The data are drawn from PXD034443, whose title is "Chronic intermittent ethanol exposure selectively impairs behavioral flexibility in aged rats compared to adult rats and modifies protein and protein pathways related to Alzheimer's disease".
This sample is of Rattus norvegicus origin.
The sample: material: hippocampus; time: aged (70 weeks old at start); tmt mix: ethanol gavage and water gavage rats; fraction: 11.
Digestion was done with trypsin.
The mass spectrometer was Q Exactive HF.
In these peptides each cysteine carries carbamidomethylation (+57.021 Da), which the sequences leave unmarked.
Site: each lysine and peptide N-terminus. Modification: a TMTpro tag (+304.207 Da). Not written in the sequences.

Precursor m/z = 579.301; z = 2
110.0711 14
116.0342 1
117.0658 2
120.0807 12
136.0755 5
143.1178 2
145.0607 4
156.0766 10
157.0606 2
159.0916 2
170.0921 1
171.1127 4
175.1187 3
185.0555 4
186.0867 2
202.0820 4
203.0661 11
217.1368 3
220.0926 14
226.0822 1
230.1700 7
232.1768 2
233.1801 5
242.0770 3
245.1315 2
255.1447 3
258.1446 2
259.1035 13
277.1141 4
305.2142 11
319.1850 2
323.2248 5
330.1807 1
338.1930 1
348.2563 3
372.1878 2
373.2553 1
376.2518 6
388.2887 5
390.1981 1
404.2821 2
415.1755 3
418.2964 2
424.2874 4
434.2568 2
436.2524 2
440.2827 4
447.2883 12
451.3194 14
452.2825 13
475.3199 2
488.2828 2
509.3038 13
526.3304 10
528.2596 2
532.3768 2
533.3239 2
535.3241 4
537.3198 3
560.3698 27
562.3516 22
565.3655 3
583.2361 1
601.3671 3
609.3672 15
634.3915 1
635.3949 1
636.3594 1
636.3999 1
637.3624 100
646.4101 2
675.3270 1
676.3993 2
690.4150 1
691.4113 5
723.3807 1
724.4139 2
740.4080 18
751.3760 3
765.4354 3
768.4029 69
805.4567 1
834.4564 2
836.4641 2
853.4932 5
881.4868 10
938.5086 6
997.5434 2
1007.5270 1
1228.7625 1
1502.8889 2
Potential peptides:
1. FGQMLGSN 99%
PTMs: only the fixed ones; Formula: C44[13C]7H81N11[15N]2O15S; Calculated monoisotopic mass: 1156.5871 Da; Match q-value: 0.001; Measured neutral mass: 1156.587 Da; Specificity: one end was not made by the enzyme; Order taken from the database: S7-N8
Explained peaks: 220.0926 (y2), 277.1141 (y3), 390.1981 (y4), 452.2825 (b1), 509.3038 (b2), 637.3624 (b3), 768.4029 (b4), 881.4868 (b5), 938.5086 (b6), 116.0342 (y1-NH3), 202.0820 (y2-H2O), 203.0661 (y2-NH3), 259.1035 (y3-H2O), 372.1878 (y4-H2O), 751.3760 (b4-NH3), 1007.5270 (b7-H2O), 424.2874 (a1), 609.3672 (a3), 740.4080 (a4), 853.4932 (a5), 117.0658 (int GS-CO), 143.1178 (int LG-CO), 145.0607 (int GS), 171.1127 (int LG), 186.0867 (int GQ), 217.1368 (int ML-CO), 245.1315 (int ML), 258.1446 (int LGS), 120.0807 (immonium F), 305.2142 (cleaved tag)